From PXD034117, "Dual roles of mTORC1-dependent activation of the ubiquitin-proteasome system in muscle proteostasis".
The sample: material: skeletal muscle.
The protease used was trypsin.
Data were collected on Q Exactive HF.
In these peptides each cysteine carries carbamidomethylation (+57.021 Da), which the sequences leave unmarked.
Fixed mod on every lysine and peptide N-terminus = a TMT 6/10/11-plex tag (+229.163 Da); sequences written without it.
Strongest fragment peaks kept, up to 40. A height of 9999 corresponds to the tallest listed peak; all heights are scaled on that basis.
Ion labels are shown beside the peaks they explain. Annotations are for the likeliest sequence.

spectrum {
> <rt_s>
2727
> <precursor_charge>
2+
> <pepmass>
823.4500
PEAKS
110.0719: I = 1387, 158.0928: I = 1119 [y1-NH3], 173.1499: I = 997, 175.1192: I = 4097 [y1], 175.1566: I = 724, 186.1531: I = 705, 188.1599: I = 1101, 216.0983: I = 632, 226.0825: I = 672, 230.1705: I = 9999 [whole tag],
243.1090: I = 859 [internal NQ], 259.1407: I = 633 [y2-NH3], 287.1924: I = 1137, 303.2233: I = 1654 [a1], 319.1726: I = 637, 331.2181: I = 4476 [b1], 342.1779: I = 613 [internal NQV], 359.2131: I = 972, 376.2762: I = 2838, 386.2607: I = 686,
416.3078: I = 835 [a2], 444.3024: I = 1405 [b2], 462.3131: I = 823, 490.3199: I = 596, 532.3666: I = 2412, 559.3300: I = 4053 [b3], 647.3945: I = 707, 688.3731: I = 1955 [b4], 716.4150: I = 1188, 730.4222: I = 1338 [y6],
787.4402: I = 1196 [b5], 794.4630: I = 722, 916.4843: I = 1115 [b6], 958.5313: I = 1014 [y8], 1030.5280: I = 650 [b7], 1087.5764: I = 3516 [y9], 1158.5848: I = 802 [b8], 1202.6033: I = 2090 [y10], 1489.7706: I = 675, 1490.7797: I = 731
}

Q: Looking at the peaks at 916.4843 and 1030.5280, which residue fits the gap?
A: The match is asparagine (N): gap 114.0437, residue mass 114.0429.

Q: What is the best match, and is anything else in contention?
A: TIN(deam)EVENQVLTR
Match confidence: 99%

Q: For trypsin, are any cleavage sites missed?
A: Missed sites: 0.

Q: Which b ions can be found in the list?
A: b1, b2, b3, b4, b5, b6, b7 and b8.

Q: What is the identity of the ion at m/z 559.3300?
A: Ion b3 is the peak at m/z 559.3300: the first 3 residues (TIN), charge 1+.